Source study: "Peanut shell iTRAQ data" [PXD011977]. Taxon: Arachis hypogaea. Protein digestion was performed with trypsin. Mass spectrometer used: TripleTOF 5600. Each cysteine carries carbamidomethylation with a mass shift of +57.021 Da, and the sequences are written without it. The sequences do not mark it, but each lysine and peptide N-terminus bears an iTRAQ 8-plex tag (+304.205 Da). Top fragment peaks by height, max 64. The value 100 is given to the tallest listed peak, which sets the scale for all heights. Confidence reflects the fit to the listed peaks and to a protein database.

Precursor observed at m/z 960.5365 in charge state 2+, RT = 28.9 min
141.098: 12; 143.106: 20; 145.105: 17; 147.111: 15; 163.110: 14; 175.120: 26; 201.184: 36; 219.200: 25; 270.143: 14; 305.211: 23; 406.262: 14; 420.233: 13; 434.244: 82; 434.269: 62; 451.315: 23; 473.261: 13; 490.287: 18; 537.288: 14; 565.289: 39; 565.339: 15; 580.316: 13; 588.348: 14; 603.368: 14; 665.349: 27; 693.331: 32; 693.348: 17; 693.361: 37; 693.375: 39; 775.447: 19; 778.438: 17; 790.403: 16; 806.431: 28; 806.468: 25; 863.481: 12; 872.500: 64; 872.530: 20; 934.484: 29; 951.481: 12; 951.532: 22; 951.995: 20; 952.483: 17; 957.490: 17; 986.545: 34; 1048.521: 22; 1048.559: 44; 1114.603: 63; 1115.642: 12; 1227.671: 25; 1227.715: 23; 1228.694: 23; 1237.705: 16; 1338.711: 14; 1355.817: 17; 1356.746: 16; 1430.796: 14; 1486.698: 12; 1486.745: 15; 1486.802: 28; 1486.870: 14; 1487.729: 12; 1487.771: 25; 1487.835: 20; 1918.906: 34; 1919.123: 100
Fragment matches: 175.12 y(1) | 270.14 internal PTA | 305.21 whole tag | 406.26 a(1) | 473.26 y(4)-NH3 | 490.29 y(4) | 565.29 b(2) | 603.37 y(5) | 665.35 a(3) | 693.36 b(3) | 775.45 y(7) | 778.44 a(4) | 806.43 b(4) | 872.50 y(8) | 934.48 b(5) | 951.53 parent-H2O++ | 952.00 parent-NH3++ | 986.55 y(9) | 1048.52 b(6) | 1114.60 y(10) | 1227.67 y(11) | 1338.71 y(12)-NH3 | 1486.80 y(13)
Best match: EMQIQNPTAIMIAR [99%]
Mods: only the fixed ones
Monoisotopic mass: 1919.0275 Da
Intensity explained: 38%
Cleavages seen: 10 of 13
Protein match: T-complex protein 1 subunit zeta (Ahy_A04g017088, A0A445D9Y2)
Residues: 65-78
Observed mass: 1919.058 Da
Order not shown by the fragments: T8-A9, M11-A13